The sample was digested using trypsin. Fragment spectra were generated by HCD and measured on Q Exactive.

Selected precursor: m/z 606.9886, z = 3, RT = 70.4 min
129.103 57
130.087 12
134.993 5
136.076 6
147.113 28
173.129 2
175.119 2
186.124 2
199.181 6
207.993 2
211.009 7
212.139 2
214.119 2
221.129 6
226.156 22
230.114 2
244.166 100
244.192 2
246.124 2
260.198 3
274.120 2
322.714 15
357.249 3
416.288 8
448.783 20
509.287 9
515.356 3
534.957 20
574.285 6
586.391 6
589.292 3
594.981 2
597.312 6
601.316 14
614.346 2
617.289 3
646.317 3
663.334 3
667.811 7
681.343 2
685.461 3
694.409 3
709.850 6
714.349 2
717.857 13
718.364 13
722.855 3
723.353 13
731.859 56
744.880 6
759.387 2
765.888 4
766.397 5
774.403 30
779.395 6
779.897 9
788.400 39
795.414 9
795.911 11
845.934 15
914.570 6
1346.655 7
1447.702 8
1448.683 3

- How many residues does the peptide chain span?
  The peptide is 15 residues long.

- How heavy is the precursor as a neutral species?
  1817.944 Da = 3 × (m/z − 1.00728).

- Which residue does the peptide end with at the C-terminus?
  K = lysine.

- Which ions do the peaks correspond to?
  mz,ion
147.113,y1 +K
244.166,y2 +P
357.249,y3 +I
509.287,y8(2+)
744.880,y12(2+)
795.414,y13(2+) +T
845.934,y14(2+) +T
574.285,b5
663.334,b11(2+)
731.859,b12(2+) +H
788.400,b13(2+) +I
129.103,y1-H2O
130.087,y1-NH3
226.156,y2-H2O
212.139,b2-H2O
221.129,b4-H2O(2+)
722.855,b12-H2O(2+)
723.353,b12-NH3(2+)
779.395,b13-H2O(2+)
779.897,b13-NH3(2+)
601.316,precursor-NH3(3+)
230.114,TQ internal
136.076,Y immonium
795.911,y13(2+) M+1

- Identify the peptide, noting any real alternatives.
  - KTTQDVEFRGYHIPK, 99%

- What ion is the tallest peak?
  m/z 244.166 is due to y2, that is, the last 2 residues (PK), charge 1+.

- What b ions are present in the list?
  b5, b11, b12 and b13.